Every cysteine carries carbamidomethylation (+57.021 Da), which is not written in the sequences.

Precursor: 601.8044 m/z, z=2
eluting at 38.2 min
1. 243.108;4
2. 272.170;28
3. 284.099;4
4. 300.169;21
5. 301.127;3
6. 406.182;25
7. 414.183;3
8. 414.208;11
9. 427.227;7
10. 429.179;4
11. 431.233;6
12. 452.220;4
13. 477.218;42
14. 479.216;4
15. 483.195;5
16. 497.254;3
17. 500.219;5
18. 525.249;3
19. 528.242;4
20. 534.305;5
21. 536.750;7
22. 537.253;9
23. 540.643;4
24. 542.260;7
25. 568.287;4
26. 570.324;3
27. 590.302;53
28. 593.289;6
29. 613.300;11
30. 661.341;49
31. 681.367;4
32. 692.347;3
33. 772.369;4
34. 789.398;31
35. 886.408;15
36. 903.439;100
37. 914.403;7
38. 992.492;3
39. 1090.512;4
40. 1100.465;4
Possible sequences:
  LWNQALAACR (almost certain)
Formula: C52H83N17O14S
Calculated mass: 1201.6026 Da
Precursor mass error: -6.9 ppm
Share of listed intensity explained: 85%
Protein match: Gastric inhibitory polypeptide receptor (GIPR, P48546)
Protein positions: 208-217
Organism: Homo sapiens
Precursor neutral mass: 1201.594 Da
Peptide ends: one end was not made by the enzyme
Order taken from the database: L1-W2, A8-R10
Peak annotations: internal NQ = 243.108, a2 = 272.170, b2 = 300.169, internal WN = 301.127, y3 = 406.182, b3 = 414.208, internal NQAL = 427.227, y8++ = 452.220, y4 = 477.218, internal WNQA = 500.219, b4-NH3 = 525.249, y9-NH3++ = 536.750, y9-NH3++ isotope = 537.253, b4 = 542.260, y5 = 590.302, precursor-NH3++ = 593.289, b5 = 613.300, y6 = 661.341, y7-NH3 = 772.369, y7 = 789.398, y8-NH3 = 886.408, y8 = 903.439

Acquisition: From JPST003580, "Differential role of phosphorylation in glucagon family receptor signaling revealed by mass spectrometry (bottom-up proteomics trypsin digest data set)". This one is from Homo sapiens. Proteins were subjected to digestion with trypsin.